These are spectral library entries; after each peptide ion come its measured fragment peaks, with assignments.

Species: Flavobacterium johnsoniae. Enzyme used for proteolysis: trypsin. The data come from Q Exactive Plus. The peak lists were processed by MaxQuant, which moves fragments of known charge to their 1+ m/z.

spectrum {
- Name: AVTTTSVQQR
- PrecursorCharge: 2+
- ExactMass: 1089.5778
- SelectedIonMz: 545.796
80.439: 4, 84.081: 4, 86.097: 7, 111.557: 4, 129.103: 14, 130.087: 9, 136.075: 4, 143.118: 86 (a2), 147.113: 12, 157.098: 4,
160.043: 4, 171.113: 50 (b2), 175.107: 8 (int TT-CO), 175.120: 11 (y1), 177.565: 4, 178.054: 8, 184.577: 4, 185.092: 15 (int TT-H2O), 187.071: 7, 203.102: 9 (int TT),
210.025: 7, 210.089: 5, 215.066: 7, 227.137: 6, 251.103: 8, 269.124: 4, 272.160: 11 (b3), 286.149: 4 (y2-NH3), 300.154: 5, 303.177: 5 (y2),
347.165: 8, 350.690: 5 (y6-H2O 2+), 352.115: 4, 355.196: 13 (b4-H2O), 379.558: 4, 392.205: 8, 431.235: 14 (y3), 463.886: 13, 471.479: 5, 502.205: 5,
513.549: 6, 526.286: 4, 530.308: 11 (y4), 601.272: 8, 617.337: 47 (y5), 700.340: 4, 718.385: 82 (y6), 819.427: 51 (y7), 846.369: 5, 884.457: 39,
920.477: 100 (y8), 927.218: 5, 929.452: 6, 976.290: 7, 1054.570: 9
}
Conf.: firm